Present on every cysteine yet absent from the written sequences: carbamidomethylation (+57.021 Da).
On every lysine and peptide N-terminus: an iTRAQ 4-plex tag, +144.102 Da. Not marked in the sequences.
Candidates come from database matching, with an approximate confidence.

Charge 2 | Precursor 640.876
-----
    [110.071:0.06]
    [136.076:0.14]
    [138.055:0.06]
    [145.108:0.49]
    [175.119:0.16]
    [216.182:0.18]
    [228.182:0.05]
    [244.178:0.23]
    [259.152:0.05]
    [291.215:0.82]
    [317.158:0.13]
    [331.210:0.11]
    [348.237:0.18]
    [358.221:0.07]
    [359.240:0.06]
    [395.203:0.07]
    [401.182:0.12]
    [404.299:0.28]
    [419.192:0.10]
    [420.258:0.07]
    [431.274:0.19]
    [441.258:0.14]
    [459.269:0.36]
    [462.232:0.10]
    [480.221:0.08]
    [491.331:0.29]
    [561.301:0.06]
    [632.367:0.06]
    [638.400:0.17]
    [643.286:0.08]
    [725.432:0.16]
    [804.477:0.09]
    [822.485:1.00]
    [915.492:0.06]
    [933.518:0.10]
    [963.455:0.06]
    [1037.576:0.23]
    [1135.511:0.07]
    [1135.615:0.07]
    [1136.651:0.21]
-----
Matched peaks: tag ion = 145.108; a1+ = 216.182; b1+ = 244.178; y1+ = 291.215; b2+ = 331.210; y2+ = 404.299; int. PSFS = 419.192; a3+ = 431.274; b3-H2O+ = 441.258; b3+ = 459.269; y3+ = 491.331; precursor-NH3++ = 632.367; y4+ = 638.400; y5+ = 725.432; y6-H2O+ = 804.477; y6+ = 822.485; y7-NH3+ = 933.518; y8+ = 1037.576
Proposed sequence: VSQPSFSIK (0.99)
Mods: only the fixed ones | Formula: C53[13C]6H97N13[15N]2O16 | Intensity explained: 71% | Backbone bonds with an ion: 8 of 8 | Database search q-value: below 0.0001 | Source protein: Ciliary microtubule associated protein 1A (Cimap1a, Q920N1) | Stretches of unproven order: none

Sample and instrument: The analysed material came from Mus musculus. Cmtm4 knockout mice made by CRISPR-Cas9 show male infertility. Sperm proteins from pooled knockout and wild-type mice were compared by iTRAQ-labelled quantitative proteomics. Sample conditions: material: sperm; itraq mix: Cmtm4 knockout and wild type. The digesting enzyme was trypsin. What were the spectra measured on? Q Exactive.